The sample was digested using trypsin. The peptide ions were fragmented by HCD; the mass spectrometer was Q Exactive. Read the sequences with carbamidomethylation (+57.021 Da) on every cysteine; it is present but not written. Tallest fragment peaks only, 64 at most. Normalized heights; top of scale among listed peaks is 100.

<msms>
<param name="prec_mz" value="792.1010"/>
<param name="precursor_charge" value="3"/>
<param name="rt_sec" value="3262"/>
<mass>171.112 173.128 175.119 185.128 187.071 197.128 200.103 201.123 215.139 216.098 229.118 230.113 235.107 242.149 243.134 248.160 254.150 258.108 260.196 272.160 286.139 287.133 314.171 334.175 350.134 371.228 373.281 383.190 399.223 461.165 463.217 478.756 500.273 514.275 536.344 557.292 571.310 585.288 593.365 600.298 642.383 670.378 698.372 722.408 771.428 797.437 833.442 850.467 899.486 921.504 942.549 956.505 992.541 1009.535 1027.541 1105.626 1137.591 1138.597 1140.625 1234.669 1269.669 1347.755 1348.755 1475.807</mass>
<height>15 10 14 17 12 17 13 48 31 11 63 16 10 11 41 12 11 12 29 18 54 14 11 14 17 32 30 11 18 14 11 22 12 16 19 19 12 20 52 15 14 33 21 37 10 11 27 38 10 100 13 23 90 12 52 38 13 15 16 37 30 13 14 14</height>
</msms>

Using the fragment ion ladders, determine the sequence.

The precursor appears at m/z 792.1010 with charge 3+; its neutral mass is 2373.281 Da.

y ladder, starting at 19.018 for water plus a proton, read from the C-terminus:
y2 260.196: +241.178 = tentatively K + L/I, order unknown
y3 373.281: +113.085 = L/I
y4 536.344: +163.063 = Y
y5 593.365: +57.021 = G
y6 722.408: +129.043 = E
y7 850.467: +128.059 = Q
y8 921.504: +71.037 = A
y9 992.541: +71.037 = A
y10 1105.626: +113.085 = L/I
y11 1234.669: +129.043 = E
y12 1347.755: +113.086 = L/I
y 1475.807: +128.052 = tentatively Q, or A + G, order unknown
The last y ion falls 898.48 short of MH+, which corresponds to a gap that this step does not resolve

Start at 1.007 (a proton) and follow the b series from the N-terminus:
b2 229.118: +228.111 = tentatively D + L/I, or E + V, or M + P, order unknown
b3 286.139: +57.021 = G
b4 399.223: +113.084 = L/I
b5 500.273: +101.050 = T
b6 557.292: +57.019 = G
b7 670.378: +113.086 = L/I
b8 771.428: +101.050 = T
b9 899.486: +128.058 = Q
b10 956.505: +57.019 = G
b11 1027.541: +71.036 = A
b12 1140.625: +113.084 = L/I
b13 1269.669: +129.044 = E

Putting the steps together: [228.111]GLTGLTQGALELAAQEGYL[241.178]. This is not a full sequence. L stands for leucine or isoleucine, which have the same mass.

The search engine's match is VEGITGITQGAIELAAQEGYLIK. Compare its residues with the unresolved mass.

228.111: VE, 228.111 by calculation
241.178: IK, 241.179 by calculation
Its calculated mass is 2373.279 Da, and the precursor gives 2373.281.

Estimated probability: 0.99
Interpreted peaks:
y2	260.20
y3	373.28
y4	536.34
y5	593.37
y6	722.41
y7	850.47
y8	921.50
y9	992.54
y10	1105.63
y11	1234.67
y12	1347.76
y14	1475.81
b2	229.12
b3	286.14
b4	399.22
b5	500.27
b6	557.29
b7	670.38
b8	771.43
b9	899.49
b10	956.51
b11	1027.54
b12	1140.63
b13	1269.67
y7-NH3	833.44
b11-H2O	1009.54
a2	201.12
a4	371.23
a7	642.38
GI internal	171.11
AI internal	185.13
EG internal	187.07
IT-H2O internal	197.13
AQ internal	200.10
IT internal	215.14
TQ internal	230.11
GAI internal	242.15
IE internal	243.13
GIT-H2O internal	254.15
QE internal	258.11
GIT internal	272.16
TQG internal	287.13
AIE internal	314.17
GYL internal	334.18
EGY internal	350.13
EGYL internal	463.22
y12 isotope	1348.76